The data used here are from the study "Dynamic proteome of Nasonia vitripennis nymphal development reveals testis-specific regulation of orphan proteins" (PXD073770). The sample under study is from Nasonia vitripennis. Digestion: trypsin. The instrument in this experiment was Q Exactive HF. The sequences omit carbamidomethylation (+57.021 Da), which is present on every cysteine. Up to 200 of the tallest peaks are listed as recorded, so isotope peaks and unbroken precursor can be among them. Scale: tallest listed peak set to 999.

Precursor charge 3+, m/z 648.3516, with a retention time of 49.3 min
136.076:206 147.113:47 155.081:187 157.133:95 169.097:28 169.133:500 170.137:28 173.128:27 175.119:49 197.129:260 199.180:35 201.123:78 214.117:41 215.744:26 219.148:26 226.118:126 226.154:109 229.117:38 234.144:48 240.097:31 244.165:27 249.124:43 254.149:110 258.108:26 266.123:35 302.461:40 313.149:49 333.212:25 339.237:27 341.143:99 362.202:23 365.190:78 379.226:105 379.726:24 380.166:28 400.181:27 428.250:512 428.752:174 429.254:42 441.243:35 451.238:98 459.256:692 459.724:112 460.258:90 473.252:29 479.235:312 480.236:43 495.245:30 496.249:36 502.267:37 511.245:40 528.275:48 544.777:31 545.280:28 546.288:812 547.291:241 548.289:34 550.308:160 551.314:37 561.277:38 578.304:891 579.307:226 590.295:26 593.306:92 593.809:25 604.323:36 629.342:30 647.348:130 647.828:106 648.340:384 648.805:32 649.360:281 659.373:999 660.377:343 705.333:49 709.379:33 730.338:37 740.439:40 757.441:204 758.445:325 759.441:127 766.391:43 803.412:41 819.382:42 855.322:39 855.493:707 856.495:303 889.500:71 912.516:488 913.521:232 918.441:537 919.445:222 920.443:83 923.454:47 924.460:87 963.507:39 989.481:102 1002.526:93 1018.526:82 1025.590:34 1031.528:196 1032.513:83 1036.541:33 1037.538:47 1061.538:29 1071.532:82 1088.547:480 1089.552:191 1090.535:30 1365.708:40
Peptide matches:
* VNAGHVPGADLGPVISPQSK (99%)
PTMs: none; Formula: C85H139N25O27; Mass error: +3.0 ppm; Share of listed intensity explained: 77%; Backbone bonds with an ion: 14 of 19; Observed mass: 1942.033 Da; Order taken from the database: V1-N2, A3-H5, P7-A9
Interpreted peaks:
  147.113 y1
  155.081 PG internal
  169.133 VP-CO internal
  170.137 VP-CO internal isotope
  173.128 IS-CO internal
  197.129 VP internal
  201.123 IS internal
  214.117 b2
  226.118 PQ internal
  229.117 DL internal
  234.144 y2
  254.149 VPG internal
  266.123 AGH internal
  313.149 SPQ internal
  341.143 PGAD internal
  362.202 y3
  365.190 AGHV internal
  380.166 NAGH internal
  400.181 SPQS internal
  428.250 y8++
  428.752 y8++ isotope
  429.254 y8++ 2nd isotope
  441.243 y4-H2O
  451.238 a5
  459.256 y4
  459.724 b10++
  460.258 y4 isotope
  479.235 b5
  480.236 b5 isotope
  528.275 y5-H2O
  544.777 b12++
  545.280 b12++ isotope
  546.288 y5
  547.291 y5 isotope
  550.308 a6
  551.314 a6 isotope
  561.277 b6-NH3
  578.304 b6
  579.307 b6 isotope
  593.306 b13++
  593.809 b13++ isotope
  659.373 y6
  660.377 y6 isotope
  758.445 y7
  759.441 y7 isotope
  803.412 b9
  855.493 y8
  856.495 y8 isotope
  912.516 y9
  913.521 y9 isotope
  918.441 b10
  919.445 b10 isotope
  920.443 b10 2nd isotope
  1025.590 y10
  1031.528 b11
  1088.547 b12
  1089.552 b12 isotope